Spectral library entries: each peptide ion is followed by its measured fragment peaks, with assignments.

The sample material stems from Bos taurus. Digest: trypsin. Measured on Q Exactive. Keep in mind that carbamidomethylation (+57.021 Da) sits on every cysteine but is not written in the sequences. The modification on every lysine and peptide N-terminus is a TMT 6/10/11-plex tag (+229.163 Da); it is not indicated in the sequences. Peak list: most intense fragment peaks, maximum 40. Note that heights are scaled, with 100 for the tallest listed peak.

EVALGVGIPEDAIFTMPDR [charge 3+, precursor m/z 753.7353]
#1 pic 102.055 / 23 = immonium E
#2 pic 110.072 / 25
#3 pic 120.081 / 95 = immonium F
#4 pic 136.076 / 40
#5 pic 159.092 / 40
#6 pic 175.119 / 52 = y1
#7 pic 183.113 / 19
#8 pic 184.097 / 38
#9 pic 199.108 / 32 = internal PE-CO
#10 pic 211.107 / 22
#11 pic 227.102 / 27 = internal PE
#12 pic 229.118 / 29
#13 pic 230.170 / 61 = cleaved tag
#14 pic 247.129 / 24
#15 pic 248.180 / 43
#16 pic 300.155 / 23 = internal DAI
#17 pic 342.129 / 51 = internal PED
#18 pic 343.254 / 18
#19 pic 359.214 / 20 = b1
#20 pic 370.171 / 22 = y3-NH3
#21 pic 376.276 / 34
#22 pic 387.198 / 21 = y3
#23 pic 413.167 / 38 = internal PEDA
#24 pic 441.268 / 20
#25 pic 442.322 / 19
#26 pic 458.281 / 22 = b2
#27 pic 473.328 / 26
#28 pic 529.318 / 47 = b3
#29 pic 642.402 / 32 = b4
#30 pic 685.408 / 65
#31 pic 699.424 / 84 = b5
#32 pic 766.355 / 35 = y6
#33 pic 798.492 / 64 = b6
#34 pic 855.514 / 100 = b7
#35 pic 899.538 / 18
#36 pic 950.473 / 20 = y8
#37 pic 968.601 / 21 = b8
#38 pic 1028.582 / 37
#39 pic 1065.502 / 18 = y9
#40 pic 1291.600 / 50 = y11
Estimated probability: 99%

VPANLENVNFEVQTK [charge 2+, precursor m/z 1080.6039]
#1 pic 110.072 / 6
#2 pic 136.076 / 4
#3 pic 138.055 / 6
#4 pic 158.137 / 3
#5 pic 169.097 / 5 = internal PA
#6 pic 173.149 / 4
#7 pic 175.119 / 3
#8 pic 175.156 / 4
#9 pic 176.159 / 6
#10 pic 186.153 / 3
#11 pic 188.159 / 7
#12 pic 229.167 / 4
#13 pic 230.170 / 100 = cleaved tag
#14 pic 248.180 / 21
#15 pic 283.140 / 11 = internal PAN
#16 pic 301.243 / 37 = a1
#17 pic 329.238 / 47 = b1
#18 pic 368.229 / 3
#19 pic 376.275 / 17 = y1
#20 pic 396.225 / 3 = internal PANL
#21 pic 473.330 / 7
#22 pic 477.323 / 12 = y2
#23 pic 525.268 / 4 = internal PANLE
#24 pic 529.318 / 3
#25 pic 605.382 / 11 = y3
#26 pic 611.373 / 6 = b4
#27 pic 639.307 / 3 = internal PANLEN
#28 pic 704.451 / 9 = y4
#29 pic 724.453 / 4 = b5
#30 pic 738.374 / 3
#31 pic 833.496 / 5 = y5
#32 pic 853.502 / 3 = b6
#33 pic 916.493 / 4 = y14++
#34 pic 967.545 / 4 = b7
#35 pic 980.560 / 5 = y6
#36 pic 1066.614 / 3 = b8
#37 pic 1072.096 / 4 = parent-NH3++
#38 pic 1094.606 / 9 = y7
#39 pic 1307.703 / 4 = y9
#40 pic 1831.982 / 3 = y14
Estimated probability: 99%

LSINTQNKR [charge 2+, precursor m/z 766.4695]
#1 pic 110.071 / 12
#2 pic 157.133 / 6
#3 pic 173.149 / 6
#4 pic 175.119 / 20 = y1
#5 pic 175.156 / 9
#6 pic 186.153 / 5
#7 pic 188.159 / 8
#8 pic 230.170 / 100 = cleaved tag
#9 pic 248.181 / 9
#10 pic 315.260 / 11 = a1
#11 pic 317.203 / 11
#12 pic 343.254 / 15 = b1
#13 pic 376.276 / 20
#14 pic 430.286 / 10 = b2
#15 pic 454.260 / 8
#16 pic 505.321 / 6
#17 pic 604.385 / 8
#18 pic 614.293 / 11
#19 pic 688.422 / 11
#20 pic 697.454 / 5
#21 pic 727.370 / 6
#22 pic 729.316 / 8
#23 pic 736.454 / 8
#24 pic 757.459 / 10 = parent-H2O++
#25 pic 757.957 / 39 = parent-NH3++
#26 pic 798.410 / 5
#27 pic 804.466 / 9
#28 pic 833.496 / 7
#29 pic 917.551 / 6
#30 pic 927.454 / 7
#31 pic 989.569 / 6 = y6
#32 pic 1077.577 / 6
#33 pic 1189.686 / 13 = y8
#34 pic 1302.760 / 7
#35 pic 1357.780 / 8
#36 pic 1359.798 / 7
#37 pic 1372.831 / 5
#38 pic 1373.786 / 15
#39 pic 1374.801 / 31
#40 pic 1376.817 / 27
Estimated probability: 99%